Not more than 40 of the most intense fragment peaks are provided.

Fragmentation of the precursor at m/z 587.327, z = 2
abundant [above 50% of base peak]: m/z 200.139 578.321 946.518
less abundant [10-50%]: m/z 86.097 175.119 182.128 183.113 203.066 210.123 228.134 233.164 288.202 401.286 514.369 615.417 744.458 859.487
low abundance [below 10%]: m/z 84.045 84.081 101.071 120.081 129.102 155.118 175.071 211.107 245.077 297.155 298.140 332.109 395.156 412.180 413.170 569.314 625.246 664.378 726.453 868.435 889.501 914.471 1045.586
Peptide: QVSDETIIIR
P(correct): 99%
Other possibilities: none in contention
Modified residues: none
Elemental formula: C50H88N14O18
Calculated monoisotopic mass: 1172.6401 Da
Explained intensity: 80%
Backbone bonds with an ion: 9 of 9
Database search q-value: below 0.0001
Protein: Spore coat protein (Insoluble fraction) (BATR1942_03525, A0ABM5LV10)
Location: 60-69
Order not shown by the fragments: none
Annotated peaks: y1 175.119, y2 288.202, y3 401.286, y4 514.369, y5 615.417, y6 744.458, y7 859.487, y8 946.518, y9 1045.586, b2 228.134, y6-H2O 726.453, b2-H2O 210.123, b2-NH3 211.107, b3-H2O 297.155, b3-NH3 298.140, b4-H2O 412.180, b4-NH3 413.170, b8-H2O 868.435, a1 101.071, a2 200.139, precursor-H2O 2+ 578.321, internal SD-CO 175.071, internal SD 203.066, internal DE 245.077, internal SDE 332.109, imm(E-H2O) 84.045, imm(L/I) 86.097

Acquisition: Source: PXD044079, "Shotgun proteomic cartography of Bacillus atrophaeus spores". The sample is from Bacillus atrophaeus ATCC 9372. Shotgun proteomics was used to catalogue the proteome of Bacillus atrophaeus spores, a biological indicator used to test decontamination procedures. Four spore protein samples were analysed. The sample: strain: ATCC 9372; material: spores; extract: SDS-PAGE single band, trypsin digest. Protease used: trypsin. Analysis was carried out on Q Exactive HF.